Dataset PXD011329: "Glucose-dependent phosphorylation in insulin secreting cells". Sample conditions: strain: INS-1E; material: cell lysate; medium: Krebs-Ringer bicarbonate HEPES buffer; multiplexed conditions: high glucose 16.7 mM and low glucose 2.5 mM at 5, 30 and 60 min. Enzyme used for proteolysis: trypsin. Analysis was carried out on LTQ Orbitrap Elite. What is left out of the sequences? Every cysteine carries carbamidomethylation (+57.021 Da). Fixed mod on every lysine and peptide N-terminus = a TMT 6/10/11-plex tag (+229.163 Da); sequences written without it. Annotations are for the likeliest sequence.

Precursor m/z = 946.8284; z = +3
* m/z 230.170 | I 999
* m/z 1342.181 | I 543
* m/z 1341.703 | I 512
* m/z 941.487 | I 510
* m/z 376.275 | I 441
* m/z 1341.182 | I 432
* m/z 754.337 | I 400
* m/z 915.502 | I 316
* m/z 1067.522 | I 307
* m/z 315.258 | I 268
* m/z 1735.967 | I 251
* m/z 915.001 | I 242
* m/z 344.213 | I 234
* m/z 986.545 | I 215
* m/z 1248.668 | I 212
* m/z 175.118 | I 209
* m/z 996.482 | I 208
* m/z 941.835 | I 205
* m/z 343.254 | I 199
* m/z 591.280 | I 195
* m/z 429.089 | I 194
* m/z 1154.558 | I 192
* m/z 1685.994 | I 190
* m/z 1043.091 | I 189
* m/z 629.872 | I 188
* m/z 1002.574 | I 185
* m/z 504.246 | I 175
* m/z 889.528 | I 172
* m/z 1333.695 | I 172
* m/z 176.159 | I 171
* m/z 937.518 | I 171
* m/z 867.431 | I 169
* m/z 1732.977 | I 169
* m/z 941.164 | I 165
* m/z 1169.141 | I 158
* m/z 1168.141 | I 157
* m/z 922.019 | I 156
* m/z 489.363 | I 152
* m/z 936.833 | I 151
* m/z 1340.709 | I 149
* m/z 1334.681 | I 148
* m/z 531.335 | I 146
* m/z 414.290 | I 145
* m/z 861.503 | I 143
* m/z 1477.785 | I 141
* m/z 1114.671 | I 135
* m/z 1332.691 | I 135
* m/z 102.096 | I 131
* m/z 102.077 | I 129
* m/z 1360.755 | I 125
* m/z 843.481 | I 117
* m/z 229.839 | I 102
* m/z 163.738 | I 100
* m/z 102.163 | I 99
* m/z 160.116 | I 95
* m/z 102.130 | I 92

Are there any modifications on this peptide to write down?
Nope.

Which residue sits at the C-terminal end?
The residue is lysine (K).

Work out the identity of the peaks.
y1 +K (376.275), y2 +L (489.363), y5 +EEN (861.503), y8²⁺ +QLR (629.872), y14²⁺ (922.019), y15²⁺ +E (986.545), y16²⁺ +L (1043.091), y18²⁺ +SY (1168.141), b1 +N (344.213), b2 +C (504.246), b3 +S (591.280), b4 +Y (754.337), b5 +L (867.431), b6 +E (996.482), b7 +A (1067.522), b8 +S (1154.558), y5-H2O (843.481), precursor-NH3³⁺ (941.164), tag ion (230.170)

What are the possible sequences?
{"NCSYLEASPSLEQLREENLK": "99%"}